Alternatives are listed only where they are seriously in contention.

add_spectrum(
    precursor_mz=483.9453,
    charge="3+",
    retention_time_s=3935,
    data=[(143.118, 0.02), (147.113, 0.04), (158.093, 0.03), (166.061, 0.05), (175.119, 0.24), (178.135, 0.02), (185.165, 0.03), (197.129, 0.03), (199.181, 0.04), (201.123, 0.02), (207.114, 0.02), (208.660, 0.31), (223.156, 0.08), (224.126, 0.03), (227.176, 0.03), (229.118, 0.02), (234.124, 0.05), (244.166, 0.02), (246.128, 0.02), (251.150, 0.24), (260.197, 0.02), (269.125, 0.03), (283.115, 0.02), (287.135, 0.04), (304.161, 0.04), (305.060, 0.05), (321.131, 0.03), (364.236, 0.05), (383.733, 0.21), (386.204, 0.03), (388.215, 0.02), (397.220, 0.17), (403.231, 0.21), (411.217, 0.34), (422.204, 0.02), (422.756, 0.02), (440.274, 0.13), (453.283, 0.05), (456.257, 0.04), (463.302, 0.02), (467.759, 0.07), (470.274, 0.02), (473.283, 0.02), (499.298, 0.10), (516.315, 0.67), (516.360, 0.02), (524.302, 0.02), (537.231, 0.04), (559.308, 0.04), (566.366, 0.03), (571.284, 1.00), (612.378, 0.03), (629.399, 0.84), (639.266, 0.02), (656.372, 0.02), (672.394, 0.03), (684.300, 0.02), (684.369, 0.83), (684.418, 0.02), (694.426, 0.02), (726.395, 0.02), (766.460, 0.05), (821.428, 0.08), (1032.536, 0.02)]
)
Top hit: [Carbamidomethyl]-RIEDLHLLVER
Certainty: uncertain
Also possible: RIE[Carbamidomethyl]DLHLLVER (outside chance)
The doubt is over which residue is modified.
Measured neutral mass: 1448.814 Da
Assigned peaks (top candidate): [(175.119, "y1"), (304.161, "y2"), (403.231, "y3"), (516.315, "y4"), (629.399, "y5"), (766.460, "y6"), (383.733, "y6++"), (440.274, "y7++"), (456.257, "b3"), (571.284, "b4"), (684.369, "b5"), (821.428, "b6"), (411.217, "b6++"), (467.759, "b7++"), (524.302, "b8++"), (158.093, "y1-NH3"), (287.135, "y2-NH3"), (386.204, "y3-NH3"), (612.378, "y5-NH3"), (656.372, "a5"), (199.181, "internal LL-CO"), (201.123, "internal DL-CO"), (223.156, "internal LH-CO"), (227.176, "internal LL"), (229.118, "internal DL"), (251.150, "internal LH"), (364.236, "internal LHL"), (463.302, "internal HLLV")]

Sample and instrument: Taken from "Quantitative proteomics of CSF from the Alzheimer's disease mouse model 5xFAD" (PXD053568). This sample is of Mus musculus origin. Experimental condition: material: cerebrospinal fluid. Digestion: trypsin. Tandem mass spectra were obtained on Q Exactive HF by means of HCD fragmentation.